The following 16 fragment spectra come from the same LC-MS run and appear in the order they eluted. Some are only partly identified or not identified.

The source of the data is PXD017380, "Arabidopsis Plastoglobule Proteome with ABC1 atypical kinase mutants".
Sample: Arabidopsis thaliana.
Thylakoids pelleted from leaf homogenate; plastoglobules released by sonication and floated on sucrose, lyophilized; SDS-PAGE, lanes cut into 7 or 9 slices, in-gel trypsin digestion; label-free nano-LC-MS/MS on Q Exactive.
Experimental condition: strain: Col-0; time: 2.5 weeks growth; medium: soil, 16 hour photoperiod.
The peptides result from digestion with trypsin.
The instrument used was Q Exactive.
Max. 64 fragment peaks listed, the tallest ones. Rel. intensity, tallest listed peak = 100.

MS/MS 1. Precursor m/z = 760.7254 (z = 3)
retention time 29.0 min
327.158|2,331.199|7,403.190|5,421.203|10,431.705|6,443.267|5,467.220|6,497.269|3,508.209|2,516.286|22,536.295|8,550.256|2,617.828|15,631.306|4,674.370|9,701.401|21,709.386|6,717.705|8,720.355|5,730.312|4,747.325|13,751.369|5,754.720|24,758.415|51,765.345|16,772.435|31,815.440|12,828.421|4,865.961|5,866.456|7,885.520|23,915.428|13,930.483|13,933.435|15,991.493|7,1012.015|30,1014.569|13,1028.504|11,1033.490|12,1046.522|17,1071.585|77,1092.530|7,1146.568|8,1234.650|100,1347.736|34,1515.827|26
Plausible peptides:
  EKYETNPALYGELAK[+57.0215]GQSPK (medium)
Matched peaks:
327.158|2 ?,331.199|7 y3+,403.190|5 ?,421.203|10 ?,431.705|6 b7++,443.267|5 y8++,467.220|6 b8++,497.269|3 ?,508.209|2 YETN internal,516.286|22 y5+,536.295|8 y10++,550.256|2 b4+,617.828|15 y11++,631.306|4 ?,674.370|9 y12++,701.401|21 y6+,709.386|6 ?,717.705|8 ?,720.355|5 ?,730.312|4 ?,747.325|13 ?,751.369|5 ?,754.720|24 precursor-H2O+++,758.415|51 y14++,765.345|16 b6+,772.435|31 y7+,815.440|12 y15++,828.421|4 ?,865.961|5 y16++,866.456|7 y16++ 13C,885.520|23 y8+,915.428|13 b8-H2O+,930.483|13 y17++,933.435|15 b8+,991.493|7 ?,1012.015|30 y18++,1014.569|13 y9+,1028.504|11 b9-H2O+,1033.490|12 ?,1046.522|17 b9+,1071.585|77 y10+,1092.530|7 ?,1146.568|8 ?,1234.650|100 y11+,1347.736|34 y12+,1515.827|26 y14+

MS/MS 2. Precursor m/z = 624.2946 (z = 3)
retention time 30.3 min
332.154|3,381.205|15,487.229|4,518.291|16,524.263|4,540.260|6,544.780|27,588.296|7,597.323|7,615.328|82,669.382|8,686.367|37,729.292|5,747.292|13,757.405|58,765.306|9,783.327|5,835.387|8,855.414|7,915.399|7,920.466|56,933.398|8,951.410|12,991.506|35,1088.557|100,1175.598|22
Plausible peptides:
  TTGFDSSSPAYAAPHFSK (fairly high)
Matched peaks:
332.154|3 ?,381.205|15 ?,487.229|4 ?,518.291|16 ?,524.263|4 ?,540.260|6 ?,544.780|27 y10++,588.296|7 y11++,597.323|7 y5-H2O+,615.328|82 y5+,669.382|8 ?,686.367|37 y6+,729.292|5 ?,747.292|13 ?,757.405|58 y7+,765.306|9 b8-H2O+,783.327|5 b8+,835.387|8 ?,855.414|7 ?,915.399|7 ?,920.466|56 y8+,933.398|8 b10-H2O+,951.410|12 b10+,991.506|35 y9+,1088.557|100 y10+,1175.598|22 y11+

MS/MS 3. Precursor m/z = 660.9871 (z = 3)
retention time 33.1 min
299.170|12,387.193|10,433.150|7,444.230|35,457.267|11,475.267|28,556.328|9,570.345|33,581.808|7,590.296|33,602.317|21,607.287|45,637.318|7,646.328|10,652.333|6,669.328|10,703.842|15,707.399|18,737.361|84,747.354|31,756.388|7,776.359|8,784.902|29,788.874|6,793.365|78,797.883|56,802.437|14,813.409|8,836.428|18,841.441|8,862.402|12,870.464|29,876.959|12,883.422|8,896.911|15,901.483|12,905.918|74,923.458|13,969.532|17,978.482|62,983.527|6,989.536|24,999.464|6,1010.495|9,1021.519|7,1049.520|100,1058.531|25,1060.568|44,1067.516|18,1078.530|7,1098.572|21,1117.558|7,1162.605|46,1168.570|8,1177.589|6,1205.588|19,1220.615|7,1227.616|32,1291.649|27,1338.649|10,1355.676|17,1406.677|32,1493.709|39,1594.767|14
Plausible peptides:
  AVSETSDELAK[+57.0215]WYGPDR (fairly high)
Matched peaks:
299.170|12 ?,387.193|10 b4+,433.150|7 ?,444.230|35 ?,457.267|11 ?,475.267|28 ?,556.328|9 LAK[+57.0215]W internal,570.345|33 ?,581.808|7 y9++,590.296|33 ?,602.317|21 ?,607.287|45 y5+,637.318|7 y10-H2O++,646.328|10 y10++,652.333|6 ?,669.328|10 ?,703.842|15 y11++,707.399|18 ?,737.361|84 ?,747.354|31 y12++,756.388|7 ?,776.359|8 ?,784.902|29 ?,788.874|6 b14-H2O++,793.365|78 y6+,797.883|56 b14++,802.437|14 ?,813.409|8 ?,836.428|18 ?,841.441|8 ?,862.402|12 y14++,870.464|29 ?,876.959|12 ?,883.422|8 ?,896.911|15 y15-H2O++,901.483|12 ?,905.918|74 y15++,923.458|13 ?,969.532|17 ?,978.482|62 y7+,983.527|6 ?,989.536|24 ?,999.464|6 ?,1010.495|9 ?,1021.519|7 ?,1049.520|100 y8+,1058.531|25 ?,1060.568|44 ?,1067.516|18 ?,1078.530|7 ?,1098.572|21 ?,1117.558|7 ?,1162.605|46 y9+,1168.570|8 ?,1177.589|6 ?,1205.588|19 ?,1220.615|7 ?,1227.616|32 ?,1291.649|27 y10+,1338.649|10 ?,1355.676|17 ?,1406.677|32 y11+,1493.709|39 y12+,1594.767|14 ?

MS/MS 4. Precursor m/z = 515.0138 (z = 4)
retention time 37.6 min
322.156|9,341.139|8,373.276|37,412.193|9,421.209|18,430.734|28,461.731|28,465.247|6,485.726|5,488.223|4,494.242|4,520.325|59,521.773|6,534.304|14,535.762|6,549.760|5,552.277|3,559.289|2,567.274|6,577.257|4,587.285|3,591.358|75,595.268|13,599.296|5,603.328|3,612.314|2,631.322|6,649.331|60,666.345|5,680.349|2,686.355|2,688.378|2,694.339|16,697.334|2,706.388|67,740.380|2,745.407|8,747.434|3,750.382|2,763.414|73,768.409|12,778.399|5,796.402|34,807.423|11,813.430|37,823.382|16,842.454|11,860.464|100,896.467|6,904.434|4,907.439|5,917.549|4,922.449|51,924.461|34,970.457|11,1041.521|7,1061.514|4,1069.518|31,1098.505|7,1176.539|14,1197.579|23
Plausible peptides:
  VC[+71.0371]PSHVLDFQPGDAFVVR (medium)
Matched peaks:
322.156|9 ?,341.139|8 ?,373.276|37 ?,412.193|9 ?,421.209|18 ?,430.734|28 y8++,461.731|28 b8++,465.247|6 HVLD internal,485.726|5 ?,488.223|4 ?,494.242|4 ?,520.325|59 y4+,521.773|6 ?,534.304|14 PSHVL internal,535.762|6 ?,549.760|5 ?,552.277|3 ?,559.289|2 y10-H2O++,567.274|6 a5+,577.257|4 b5-H2O+,587.285|3 PGDAFV internal,591.358|75 y5+,595.268|13 b5+,599.296|5 b10++,603.328|3 ?,612.314|2 ?,631.322|6 ?,649.331|60 PSHVLD internal,666.345|5 a6+,680.349|2 ?,686.355|2 ?,688.378|2 y6-H2O+,694.339|16 b6+,697.334|2 ?,706.388|67 y6+,740.380|2 ?,745.407|8 y7-H2O+,747.434|3 ?,750.382|2 ?,763.414|73 y7+,768.409|12 ?,778.399|5 ?,796.402|34 ?,807.423|11 b7+,813.430|37 ?,823.382|16 ?,842.454|11 y8-H2O+,860.464|100 y8+,896.467|6 ?,904.434|4 b8-H2O+,907.439|5 ?,917.549|4 ?,922.449|51 b8+,924.461|34 ?,970.457|11 ?,1041.521|7 a9+,1061.514|4 ?,1069.518|31 b9+,1098.505|7 ?,1176.539|14 ?,1197.579|23 b10+

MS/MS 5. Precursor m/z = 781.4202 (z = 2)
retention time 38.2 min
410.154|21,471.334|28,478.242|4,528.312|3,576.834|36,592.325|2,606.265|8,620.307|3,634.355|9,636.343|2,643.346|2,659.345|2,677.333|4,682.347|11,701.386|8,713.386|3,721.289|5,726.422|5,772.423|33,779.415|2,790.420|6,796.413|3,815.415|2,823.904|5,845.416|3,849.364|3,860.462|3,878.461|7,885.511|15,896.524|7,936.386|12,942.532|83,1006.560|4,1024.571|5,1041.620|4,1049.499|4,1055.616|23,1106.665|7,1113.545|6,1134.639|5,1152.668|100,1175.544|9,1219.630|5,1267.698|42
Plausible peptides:
  FFDPLGLAS[+27.9949]DPVKK (fairly high)
Matched peaks:
410.154|21 ?,471.334|28 y4+,478.242|4 ?,528.312|3 y10++,576.834|36 y11++,592.325|2 ?,606.265|8 ?,620.307|3 b5+,634.355|9 y12++,636.343|2 ?,643.346|2 ?,659.345|2 ?,677.333|4 b6+,682.347|11 ?,701.386|8 y6+,713.386|3 ?,721.289|5 ?,726.422|5 ?,772.423|33 y7+,779.415|2 ?,790.420|6 b7+,796.413|3 ?,815.415|2 ?,823.904|5 ?,845.416|3 ?,849.364|3 ?,860.462|3 ?,878.461|7 ?,885.511|15 y8+,896.524|7 ?,936.386|12 ?,942.532|83 y9+,1006.560|4 ?,1024.571|5 ?,1041.620|4 ?,1049.499|4 ?,1055.616|23 y10+,1106.665|7 ?,1113.545|6 ?,1134.639|5 ?,1152.668|100 y11+,1175.544|9 ?,1219.630|5 ?,1267.698|42 y12+

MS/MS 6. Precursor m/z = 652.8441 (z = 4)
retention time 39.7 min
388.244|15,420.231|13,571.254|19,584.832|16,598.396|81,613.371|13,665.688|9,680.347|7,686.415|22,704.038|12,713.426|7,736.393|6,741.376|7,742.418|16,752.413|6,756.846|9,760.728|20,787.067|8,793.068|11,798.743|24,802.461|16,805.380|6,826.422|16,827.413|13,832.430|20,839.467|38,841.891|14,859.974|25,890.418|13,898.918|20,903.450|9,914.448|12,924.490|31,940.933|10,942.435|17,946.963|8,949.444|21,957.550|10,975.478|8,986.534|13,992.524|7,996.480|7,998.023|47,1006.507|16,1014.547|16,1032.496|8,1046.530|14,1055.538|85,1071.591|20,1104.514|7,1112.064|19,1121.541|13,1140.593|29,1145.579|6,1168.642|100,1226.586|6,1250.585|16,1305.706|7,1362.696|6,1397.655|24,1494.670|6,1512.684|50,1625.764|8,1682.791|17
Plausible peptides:
  ITNGLDFEDK[+57.0215]LHPGGPFDPLGLAK (low)
  ITNGLDFEDKLH[+57.0215]PGGPFDPLGLAK (very low)
The fragments leave the site open.
Matched peaks, assuming the first:
388.244|15 ?,420.231|13 ?,571.254|19 PGGPFD internal,584.832|16 y12++,598.396|81 y6+,613.371|13 ?,665.688|9 y18+++,680.347|7 ?,686.415|22 ?,704.038|12 y19+++,713.426|7 y7+,736.393|6 ?,741.376|7 ?,742.418|16 ?,752.413|6 ?,756.846|9 ?,760.728|20 y21+++,787.067|8 ?,793.068|11 ?,798.743|24 y22+++,802.461|16 y15++,805.380|6 ?,826.422|16 b15++,827.413|13 ?,832.430|20 y23+++,839.467|38 ?,841.891|14 ?,859.974|25 y16++,890.418|13 b8+,898.918|20 ?,903.450|9 ?,914.448|12 ?,924.490|31 y17++,940.933|10 ?,942.435|17 ?,946.963|8 ?,949.444|21 ?,957.550|10 y9+,975.478|8 ?,986.534|13 ?,992.524|7 ?,996.480|7 ?,998.023|47 y18++,1006.507|16 ?,1014.547|16 y10+,1032.496|8 ?,1046.530|14 y19-H2O++,1055.538|85 y19++,1071.591|20 y11+,1104.514|7 ?,1112.064|19 y20++,1121.541|13 ?,1140.593|29 y21++,1145.579|6 ?,1168.642|100 y12+,1226.586|6 ?,1250.585|16 ?,1305.706|7 y13+,1362.696|6 ?,1397.655|24 ?,1494.670|6 ?,1512.684|50 ?,1625.764|8 ?,1682.791|17 ?

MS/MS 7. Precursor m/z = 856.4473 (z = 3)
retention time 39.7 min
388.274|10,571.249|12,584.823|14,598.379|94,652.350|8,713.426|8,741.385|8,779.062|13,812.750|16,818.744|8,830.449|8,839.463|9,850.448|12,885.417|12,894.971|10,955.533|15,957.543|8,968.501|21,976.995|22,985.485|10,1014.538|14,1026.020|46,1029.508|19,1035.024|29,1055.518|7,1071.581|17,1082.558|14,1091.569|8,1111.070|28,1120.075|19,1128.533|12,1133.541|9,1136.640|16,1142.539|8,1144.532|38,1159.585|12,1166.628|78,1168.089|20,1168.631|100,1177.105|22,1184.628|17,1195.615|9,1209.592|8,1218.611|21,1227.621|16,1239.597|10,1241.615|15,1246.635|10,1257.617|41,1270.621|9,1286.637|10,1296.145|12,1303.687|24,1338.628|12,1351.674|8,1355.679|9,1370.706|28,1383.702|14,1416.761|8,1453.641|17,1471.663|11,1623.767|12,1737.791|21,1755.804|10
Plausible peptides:
  ITNGLDFEDKLHP[+15.9949]GGPFDPLGLAK (low)
  ITNGLDFEDKLH[+15.9949]PGGPFDPLGLAK (very low)
The fragments leave the site open.
Matched peaks, assuming the first:
388.274|10 ?,571.249|12 ?,584.823|14 ?,598.379|94 ?,652.350|8 y13-H2O++,713.426|8 y7+,741.385|8 ?,779.062|13 ?,812.750|16 ?,818.744|8 ?,830.449|8 y16-H2O++,839.463|9 y16++,850.448|12 precursor-H2O+++,885.417|12 ?,894.971|10 y17-H2O++,955.533|15 ?,957.543|8 y9+,968.501|21 y18-H2O++,976.995|22 ?,985.485|10 b18++,1014.538|14 ?,1026.020|46 y19-H2O++,1029.508|19 ?,1035.024|29 y19++,1055.518|7 ?,1071.581|17 y11+,1082.558|14 y20-H2O++,1091.569|8 y20++,1111.070|28 y21-H2O++,1120.075|19 y21++,1128.533|12 ?,1133.541|9 b10+,1136.640|16 ?,1142.539|8 ?,1144.532|38 ?,1159.585|12 ?,1166.628|78 y12-H2O+,1168.089|20 y22-H2O++,1168.631|100 ?,1177.105|22 y22++,1184.628|17 y12+,1195.615|9 ?,1209.592|8 ?,1218.611|21 y23-H2O++,1227.621|16 y23++,1239.597|10 ?,1241.615|15 ?,1246.635|10 b11+,1257.617|41 ?,1270.621|9 ?,1286.637|10 ?,1296.145|12 ?,1303.687|24 y13-H2O+,1338.628|12 ?,1351.674|8 ?,1355.679|9 ?,1370.706|28 ?,1383.702|14 b12+,1416.761|8 y14-H2O+,1453.641|17 ?,1471.663|11 ?,1623.767|12 ?,1737.791|21 ?,1755.804|10 ?

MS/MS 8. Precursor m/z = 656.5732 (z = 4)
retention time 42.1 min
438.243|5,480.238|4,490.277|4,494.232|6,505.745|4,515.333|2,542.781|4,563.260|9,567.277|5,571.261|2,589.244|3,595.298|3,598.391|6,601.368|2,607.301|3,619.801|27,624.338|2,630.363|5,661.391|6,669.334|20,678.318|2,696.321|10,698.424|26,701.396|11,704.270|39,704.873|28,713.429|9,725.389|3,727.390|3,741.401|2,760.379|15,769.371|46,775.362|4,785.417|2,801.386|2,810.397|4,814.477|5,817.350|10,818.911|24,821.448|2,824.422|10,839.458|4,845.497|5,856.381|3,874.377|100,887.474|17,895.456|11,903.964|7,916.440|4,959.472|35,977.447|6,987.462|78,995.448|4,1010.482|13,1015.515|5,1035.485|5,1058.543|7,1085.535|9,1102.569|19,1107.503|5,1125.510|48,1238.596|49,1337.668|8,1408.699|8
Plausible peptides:
  C[+57.0215]R[+14.0157]EEDLGLVEAVLDDAKEEYAGK (very low)
  C[+57.0215]RE[+14.0157]EDLGLVEAVLDDAKEEYAGK (very low)
  C[+57.0215]REE[+14.0157]DLGLVEAVLDDAKEEYAGK (very low)
The fragments leave the site open.
Matched peaks, assuming the first:
438.243|5 ?,480.238|4 ?,490.277|4 ?,494.232|6 b8++,505.745|4 y9++,515.333|2 ?,542.781|4 ?,563.260|9 y10++,567.277|5 y5+,571.261|2 ?,589.244|3 b4+,595.298|3 ?,598.391|6 ?,601.368|2 ?,607.301|3 ?,619.801|27 y11++,624.338|2 ?,630.363|5 ?,661.391|6 ?,669.334|20 y12++,678.318|2 y6-H2O+,696.321|10 y6+,698.424|26 ?,701.396|11 ?,704.270|39 b5+,704.873|28 ?,713.429|9 ?,725.389|3 ?,727.390|3 ?,741.401|2 ?,760.379|15 y14-H2O++,769.371|46 y14++,775.362|4 ?,785.417|2 ?,801.386|2 ?,810.397|4 y15-NH3++,814.477|5 ?,817.350|10 b6+,818.911|24 y15++,821.448|2 ?,824.422|10 y7+,839.458|4 ?,845.497|5 ?,856.381|3 ?,874.377|100 b7+,887.474|17 ?,895.456|11 y8+,903.964|7 y17++,916.440|4 ?,959.472|35 a8+,977.447|6 ?,987.462|78 b8+,995.448|4 ?,1010.482|13 y9+,1015.515|5 ?,1035.485|5 ?,1058.543|7 ?,1085.535|9 ?,1102.569|19 ?,1107.503|5 y10-H2O+,1125.510|48 y10+,1238.596|49 y11+,1337.668|8 y12+,1408.699|8 y13+

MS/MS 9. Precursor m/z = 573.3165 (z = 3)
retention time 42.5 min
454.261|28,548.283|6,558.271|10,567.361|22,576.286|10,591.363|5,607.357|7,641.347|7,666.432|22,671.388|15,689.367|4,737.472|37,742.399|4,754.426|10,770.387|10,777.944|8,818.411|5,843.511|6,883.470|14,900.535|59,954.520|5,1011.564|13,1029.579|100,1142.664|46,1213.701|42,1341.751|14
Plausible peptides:
  YGGVGAAIEYAVLH[+57.0215]LK (medium)
  YGGVGAAIEYAVLHLK[+57.0215] (very low)
The fragments leave the site open.
Matched peaks, assuming the first:
454.261|28 ?,548.283|6 a7+,558.271|10 b7-H2O+,567.361|22 y4+,576.286|10 b7+,591.363|5 ?,607.357|7 y10++,641.347|7 ?,666.432|22 y5+,671.388|15 y12++,689.367|4 b8+,737.472|37 y6+,742.399|4 ?,754.426|10 ?,770.387|10 ?,777.944|8 y15++,818.411|5 b9+,843.511|6 ?,883.470|14 ?,900.535|59 y7+,954.520|5 ?,1011.564|13 y8-H2O+,1029.579|100 y8+,1142.664|46 y9+,1213.701|42 y10+,1341.751|14 y12+

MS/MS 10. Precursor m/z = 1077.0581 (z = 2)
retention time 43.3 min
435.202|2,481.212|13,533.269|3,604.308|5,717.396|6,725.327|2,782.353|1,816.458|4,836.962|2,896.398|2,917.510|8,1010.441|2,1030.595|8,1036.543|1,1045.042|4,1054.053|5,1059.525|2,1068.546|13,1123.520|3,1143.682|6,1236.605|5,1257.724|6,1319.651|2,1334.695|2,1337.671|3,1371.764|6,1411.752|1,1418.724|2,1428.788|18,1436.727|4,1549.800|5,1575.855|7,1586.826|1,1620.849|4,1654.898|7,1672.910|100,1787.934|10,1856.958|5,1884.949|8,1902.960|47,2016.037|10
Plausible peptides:
  HLS[+27.9949]DPFGNNLLTVIAGTAER (fairly high)
Matched peaks:
435.202|2 ?,481.212|13 b4+,533.269|3 y5+,604.308|5 y6+,717.396|6 y7+,725.327|2 b6+,782.353|1 b7+,816.458|4 y8+,836.962|2 y16++,896.398|2 b8+,917.510|8 y9+,1010.441|2 b9+,1030.595|8 y10+,1036.543|1 ?,1045.042|4 ?,1054.053|5 ?,1059.525|2 ?,1068.546|13 precursor-NH3++,1123.520|3 b10+,1143.682|6 y11+,1236.605|5 b11+,1257.724|6 y12+,1319.651|2 b12-H2O+,1334.695|2 ?,1337.671|3 b12+,1371.764|6 y13+,1411.752|1 y14-NH3+,1418.724|2 b13-H2O+,1428.788|18 y14+,1436.727|4 b13+,1549.800|5 b14+,1575.855|7 y15+,1586.826|1 ?,1620.849|4 b15+,1654.898|7 y16-H2O+,1672.910|100 y16+,1787.934|10 y17+,1856.958|5 ?,1884.949|8 y18-H2O+,1902.960|47 y18+,2016.037|10 y19+

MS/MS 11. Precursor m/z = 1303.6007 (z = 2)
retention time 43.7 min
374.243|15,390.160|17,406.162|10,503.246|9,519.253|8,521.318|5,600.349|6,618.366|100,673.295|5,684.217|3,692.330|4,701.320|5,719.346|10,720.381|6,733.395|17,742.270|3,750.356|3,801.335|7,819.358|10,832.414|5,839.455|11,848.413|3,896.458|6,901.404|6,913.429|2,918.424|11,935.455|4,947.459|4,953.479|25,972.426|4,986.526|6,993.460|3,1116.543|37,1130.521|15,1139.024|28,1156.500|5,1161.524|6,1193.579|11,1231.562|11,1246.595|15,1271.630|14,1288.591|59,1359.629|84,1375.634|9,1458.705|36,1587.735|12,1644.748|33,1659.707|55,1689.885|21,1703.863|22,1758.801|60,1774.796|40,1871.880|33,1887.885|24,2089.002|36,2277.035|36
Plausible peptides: no peptide assigned

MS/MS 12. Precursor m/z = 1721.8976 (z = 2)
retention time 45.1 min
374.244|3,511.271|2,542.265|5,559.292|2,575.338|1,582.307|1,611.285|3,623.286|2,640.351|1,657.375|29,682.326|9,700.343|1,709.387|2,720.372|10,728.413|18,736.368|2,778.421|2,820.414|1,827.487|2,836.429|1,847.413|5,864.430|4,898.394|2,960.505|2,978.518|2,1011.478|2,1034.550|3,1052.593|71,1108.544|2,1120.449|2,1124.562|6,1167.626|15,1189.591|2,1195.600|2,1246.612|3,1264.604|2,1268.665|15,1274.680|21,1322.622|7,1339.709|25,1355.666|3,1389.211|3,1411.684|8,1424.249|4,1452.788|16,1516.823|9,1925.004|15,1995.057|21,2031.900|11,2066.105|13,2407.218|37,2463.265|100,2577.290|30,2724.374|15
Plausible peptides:
  QLAVM[+15.9949]SAFLGPDQAATEQLLATDPQVAPWVQK picked at isotope +3 (high)
Matched peaks:
374.244|3 y3+,511.271|2 PWVQ internal,542.265|5 b5-NH3+,559.292|2 b5+,575.338|1 ?,582.307|1 ?,611.285|3 ?,623.286|2 ?,640.351|1 y5-NH3+,657.375|29 y5+,682.326|9 ?,700.343|1 b7-NH3+,709.387|2 ?,720.372|10 ?,728.413|18 y6+,736.368|2 ?,778.421|2 ?,820.414|1 ?,827.487|2 y7+,836.429|1 ?,847.413|5 b8-NH3+,864.430|4 b8+,898.394|2 ?,960.505|2 ?,978.518|2 ?,1011.478|2 ?,1034.550|3 b10+,1052.593|71 y9+,1108.544|2 ?,1120.449|2 ?,1124.562|6 ?,1167.626|15 y10+,1189.591|2 ?,1195.600|2 ?,1246.612|3 b12+,1264.604|2 ?,1268.665|15 y11+,1274.680|21 ?,1322.622|7 ?,1339.709|25 y12+,1355.666|3 ?,1389.211|3 y26-NH3++,1411.684|8 ?,1424.249|4 ?,1452.788|16 y13+,1516.823|9 ?,1925.004|15 ?,1995.057|21 y18+,2031.900|11 ?,2066.105|13 y19+,2407.218|37 ?,2463.265|100 y23+,2577.290|30 ?,2724.374|15 ?

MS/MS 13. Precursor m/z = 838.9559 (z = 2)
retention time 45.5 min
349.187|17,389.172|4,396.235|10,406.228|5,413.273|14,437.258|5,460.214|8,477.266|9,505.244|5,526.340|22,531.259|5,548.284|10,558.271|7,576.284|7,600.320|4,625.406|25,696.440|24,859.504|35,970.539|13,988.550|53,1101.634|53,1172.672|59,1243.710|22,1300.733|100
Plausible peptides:
  YGGVGAAIEYAVLH[+15.9949]LK (medium)
Matched peaks:
349.187|17 ?,389.172|4 ?,396.235|10 ?,406.228|5 ?,413.273|14 ?,437.258|5 ?,460.214|8 ?,477.266|9 ?,505.244|5 b6+,526.340|22 y4+,531.259|5 ?,548.284|10 a7+,558.271|7 b7-H2O+,576.284|7 b7+,600.320|4 ?,625.406|25 y5+,696.440|24 y6+,859.504|35 y7+,970.539|13 y8-H2O+,988.550|53 y8+,1101.634|53 y9+,1172.672|59 y10+,1243.710|22 y11+,1300.733|100 y12+

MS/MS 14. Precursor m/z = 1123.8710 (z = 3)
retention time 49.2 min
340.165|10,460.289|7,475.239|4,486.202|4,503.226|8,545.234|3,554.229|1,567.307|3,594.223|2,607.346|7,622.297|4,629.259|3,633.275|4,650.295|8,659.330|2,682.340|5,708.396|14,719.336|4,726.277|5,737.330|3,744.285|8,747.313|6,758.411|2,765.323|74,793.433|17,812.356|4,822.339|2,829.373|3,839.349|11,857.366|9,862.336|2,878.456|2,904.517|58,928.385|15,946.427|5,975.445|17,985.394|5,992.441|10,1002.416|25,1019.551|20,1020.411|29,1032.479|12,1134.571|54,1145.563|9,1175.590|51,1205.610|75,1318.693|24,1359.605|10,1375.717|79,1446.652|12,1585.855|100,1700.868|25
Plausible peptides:
  DGVGEGNDLYPGGQYFDPLGLADDPVTFAELK (fairly high)
Matched peaks:
340.165|10 PGGQ internal,460.289|7 ?,475.239|4 ?,486.202|4 ?,503.226|8 PGGQY internal,545.234|3 ?,554.229|1 QYFD internal,567.307|3 ?,594.223|2 ?,607.346|7 y5+,622.297|4 ?,629.259|3 b7+,633.275|4 ?,650.295|8 PGGQYF internal,659.330|2 ?,682.340|5 ?,708.396|14 y6+,719.336|4 ?,726.277|5 b8-H2O+,737.330|3 ?,744.285|8 b8+,747.313|6 ?,758.411|2 ?,765.323|74 ?,793.433|17 y15++,812.356|4 ?,822.339|2 ?,829.373|3 a9+,839.349|11 b9-H2O+,857.366|9 b9+,862.336|2 ?,878.456|2 ?,904.517|58 y8+,928.385|15 ?,946.427|5 ?,975.445|17 ?,985.394|5 ?,992.441|10 ?,1002.416|25 b10-H2O+,1019.551|20 y9+,1020.411|29 ?,1032.479|12 ?,1134.571|54 y10+,1145.563|9 ?,1175.590|51 y22++,1205.610|75 y11+,1318.693|24 y12+,1359.605|10 b14+,1375.717|79 y13+,1446.652|12 ?,1585.855|100 y15+,1700.868|25 y16+

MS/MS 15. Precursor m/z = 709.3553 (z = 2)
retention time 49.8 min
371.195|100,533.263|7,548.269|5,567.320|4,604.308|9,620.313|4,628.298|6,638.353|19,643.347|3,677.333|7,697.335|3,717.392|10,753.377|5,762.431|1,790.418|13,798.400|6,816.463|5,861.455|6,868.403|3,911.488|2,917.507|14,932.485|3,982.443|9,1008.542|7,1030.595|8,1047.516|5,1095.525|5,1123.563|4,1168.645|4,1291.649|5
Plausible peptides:
  FFDPLGLASD[-18.0106]PEK (low)
  FFDPLGLAS[-18.0106]DPEK (very low)
  FFDPLGLASDPE[-18.0106]K (very low)
The fragments leave the site open.
Matched peaks, assuming the first:
371.195|100 y7++,533.263|7 ?,548.269|5 ?,567.320|4 ?,604.308|9 ?,620.313|4 b5+,628.298|6 y6+,638.353|19 ?,643.347|3 ?,677.333|7 b6+,697.335|3 ?,717.392|10 ?,753.377|5 ?,762.431|1 ?,790.418|13 b7+,798.400|6 y8+,816.463|5 ?,861.455|6 b8+,868.403|3 ?,911.488|2 y9+,917.507|14 ?,932.485|3 ?,982.443|9 ?,1008.542|7 y10+,1030.595|8 ?,1047.516|5 ?,1095.525|5 ?,1123.563|4 y11+,1168.645|4 ?,1291.649|5 ?

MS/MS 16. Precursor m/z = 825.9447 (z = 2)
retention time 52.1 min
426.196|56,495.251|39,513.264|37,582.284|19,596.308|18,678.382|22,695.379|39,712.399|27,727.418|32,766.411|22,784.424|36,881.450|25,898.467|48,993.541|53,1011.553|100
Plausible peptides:
  EAVNVSLANLLTYPF (fairly high)
Matched peaks:
426.196|56 ?,495.251|39 ?,513.264|37 b5+,582.284|19 b6-H2O+,596.308|18 ?,678.382|22 ?,695.379|39 b7-H2O+,712.399|27 ?,727.418|32 ?,766.411|22 b8-H2O+,784.424|36 b8+,881.450|25 b9-NH3+,898.467|48 b9+,993.541|53 b10-H2O+,1011.553|100 b10+